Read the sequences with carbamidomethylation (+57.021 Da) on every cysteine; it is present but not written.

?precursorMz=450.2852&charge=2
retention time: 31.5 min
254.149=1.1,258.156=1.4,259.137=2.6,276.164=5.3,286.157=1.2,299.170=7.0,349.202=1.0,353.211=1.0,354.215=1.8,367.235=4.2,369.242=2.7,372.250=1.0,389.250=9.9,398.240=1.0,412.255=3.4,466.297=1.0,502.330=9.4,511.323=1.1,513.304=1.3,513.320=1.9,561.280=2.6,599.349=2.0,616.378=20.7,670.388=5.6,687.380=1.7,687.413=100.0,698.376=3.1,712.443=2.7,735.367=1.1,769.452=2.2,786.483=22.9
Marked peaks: 258.16: y2-H2O | 259.14: y2-NH3 | 276.16: y2 | 299.17: int ANL | 389.25: y3 | 398.24: b4 | 412.26: int ANLI | 502.33: y4 | 511.32: b5 | 599.35: y5-NH3 | 616.38: y5 | 670.39: y6-NH3 | 687.41: y6 | 769.45: y7-NH3 | 786.48: y7
Likeliest peptide: LVANLITR [very strong, 99%]
Modified residues: none; Elemental formula: C40H74N12O11; Calculated mass: 898.5600 Da; Mass error: -4.6 ppm; Share of listed intensity explained: 87%; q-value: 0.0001; Protein match: Ribose-phosphate pyrophosphokinase (prs, B8GZV1); Position in protein: 108-115; Taxon: Caulobacter vibrioides; Stretches of unproven order: T7-R8

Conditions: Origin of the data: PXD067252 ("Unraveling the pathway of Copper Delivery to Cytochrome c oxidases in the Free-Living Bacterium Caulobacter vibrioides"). The sample originates from Caulobacter vibrioides NA1000. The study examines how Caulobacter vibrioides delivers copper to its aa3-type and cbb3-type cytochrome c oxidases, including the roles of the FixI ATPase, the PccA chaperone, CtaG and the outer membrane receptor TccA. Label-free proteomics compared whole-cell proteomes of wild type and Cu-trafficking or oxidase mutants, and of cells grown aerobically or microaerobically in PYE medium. Experimental condition: strain: NA1000; material: whole cells. Proteolysis: trypsin. MS/MS acquired on timsTOF Pro.